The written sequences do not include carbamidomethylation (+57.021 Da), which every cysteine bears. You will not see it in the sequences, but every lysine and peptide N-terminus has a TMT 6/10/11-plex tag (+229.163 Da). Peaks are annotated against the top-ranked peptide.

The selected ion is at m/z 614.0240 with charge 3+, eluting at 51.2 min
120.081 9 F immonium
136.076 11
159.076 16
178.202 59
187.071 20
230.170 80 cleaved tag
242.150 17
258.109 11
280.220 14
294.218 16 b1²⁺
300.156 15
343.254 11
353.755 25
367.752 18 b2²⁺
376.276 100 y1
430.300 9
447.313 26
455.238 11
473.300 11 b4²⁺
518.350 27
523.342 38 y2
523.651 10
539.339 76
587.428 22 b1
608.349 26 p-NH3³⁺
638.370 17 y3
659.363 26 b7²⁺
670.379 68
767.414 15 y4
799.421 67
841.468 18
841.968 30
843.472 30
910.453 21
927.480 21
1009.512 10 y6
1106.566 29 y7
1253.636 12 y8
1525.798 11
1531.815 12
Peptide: KFPNQEDFK
Conf.: secure, 99%
Theoretical neutral mass: 1839.0499 Da; Mass error: +0.1 ppm; Explained intensity: 40%; Bonds covered: 8 of 8; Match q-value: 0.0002; Protein match: 2-methoxy-6-polyprenyl-1,4-benzoquinol methylase, mitochondrial (Coq5, Q9CXI0); Location: 290-298; Organism: Mus musculus; Measured neutral mass: 1839.050 Da

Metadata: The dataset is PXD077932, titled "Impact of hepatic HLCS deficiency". Biological source: Mus musculus. Conditions of this sample: run type: fraction series; material: liver; genotype: Hlcs floxed; time: 24 h fasted; tmt mix: eGFP-injected control and iCre-injected Hlcs liver knockout; fraction: 10. enzyme=trypsin. For these measurements the instrument was Orbitrap Fusion Lumos and fragmentation was done by HCD.